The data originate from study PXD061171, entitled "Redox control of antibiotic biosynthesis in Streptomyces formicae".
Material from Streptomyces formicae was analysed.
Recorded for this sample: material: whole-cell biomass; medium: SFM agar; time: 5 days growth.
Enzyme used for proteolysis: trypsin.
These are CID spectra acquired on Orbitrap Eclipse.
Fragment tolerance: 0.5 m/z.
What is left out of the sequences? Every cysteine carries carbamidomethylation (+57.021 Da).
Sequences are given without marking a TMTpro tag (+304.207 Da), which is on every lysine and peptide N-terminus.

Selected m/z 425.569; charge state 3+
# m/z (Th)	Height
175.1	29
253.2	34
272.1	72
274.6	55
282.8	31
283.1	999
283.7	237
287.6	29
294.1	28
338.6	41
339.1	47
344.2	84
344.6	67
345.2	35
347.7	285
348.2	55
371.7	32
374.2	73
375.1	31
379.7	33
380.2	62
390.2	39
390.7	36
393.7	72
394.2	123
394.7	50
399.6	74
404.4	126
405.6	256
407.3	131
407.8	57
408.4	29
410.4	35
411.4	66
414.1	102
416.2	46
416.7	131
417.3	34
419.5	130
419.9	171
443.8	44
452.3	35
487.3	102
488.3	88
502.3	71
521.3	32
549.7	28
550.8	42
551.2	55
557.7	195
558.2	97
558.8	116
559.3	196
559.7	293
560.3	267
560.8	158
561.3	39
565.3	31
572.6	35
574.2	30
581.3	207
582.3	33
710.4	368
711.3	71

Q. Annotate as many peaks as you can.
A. [(175.1, "y1 +R"), (272.1, "y2 +P"), (565.3, "y4 +HR"), (283.1, "y4²⁺"), (347.7, "y5²⁺ +E"), (452.3, "b1 +F"), (581.3, "b2 +E"), (710.4, "b3 +E"), (419.9, "parent-H2O³⁺"), (582.3, "b2 iso1"), (711.3, "b3 iso1")]

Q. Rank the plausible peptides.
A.
* FEEHRPR, probability 0.95